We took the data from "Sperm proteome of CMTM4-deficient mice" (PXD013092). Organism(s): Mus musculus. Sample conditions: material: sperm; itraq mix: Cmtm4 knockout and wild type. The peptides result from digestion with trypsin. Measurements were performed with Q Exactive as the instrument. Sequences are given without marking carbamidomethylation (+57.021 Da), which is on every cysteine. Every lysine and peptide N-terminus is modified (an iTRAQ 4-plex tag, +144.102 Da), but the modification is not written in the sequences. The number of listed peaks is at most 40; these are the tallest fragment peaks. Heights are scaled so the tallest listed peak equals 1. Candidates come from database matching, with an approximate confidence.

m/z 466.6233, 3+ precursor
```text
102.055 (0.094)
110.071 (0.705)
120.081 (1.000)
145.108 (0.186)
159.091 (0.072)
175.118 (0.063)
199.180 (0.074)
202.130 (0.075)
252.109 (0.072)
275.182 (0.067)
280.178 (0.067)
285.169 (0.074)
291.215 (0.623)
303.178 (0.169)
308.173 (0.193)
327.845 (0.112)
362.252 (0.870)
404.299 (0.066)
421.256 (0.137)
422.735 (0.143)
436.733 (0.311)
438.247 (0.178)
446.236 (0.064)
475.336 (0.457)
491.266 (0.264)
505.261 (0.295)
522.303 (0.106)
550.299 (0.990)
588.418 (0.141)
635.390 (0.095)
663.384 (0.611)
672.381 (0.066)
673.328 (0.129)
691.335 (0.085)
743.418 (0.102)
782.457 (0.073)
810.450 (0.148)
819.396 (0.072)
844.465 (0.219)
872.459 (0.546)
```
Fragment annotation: 102.055 imm E, 120.081 imm F, 145.108 tag ion, 280.178 a1, 291.215 y1, 308.173 b1, 362.252 y2, 421.256 b2, 475.336 y3, 522.303 a3, 550.299 b3, 588.418 y4, 635.390 a4, 663.384 b4, 782.457 a5, 810.450 b5
Call: YLELFLLAK
Confidence: 0.90
Molecular formula: C64[13C]6H112N12[15N]2O15 | Monoisotopic mass: 1396.8574 Da | Mass error: -6.6 ppm | Share of listed intensity explained: 59% | Backbone bonds with an ion: 8 of 8 | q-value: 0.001 | From protein: Myb-binding protein 1A (Mybbp1a, Q7TPV4)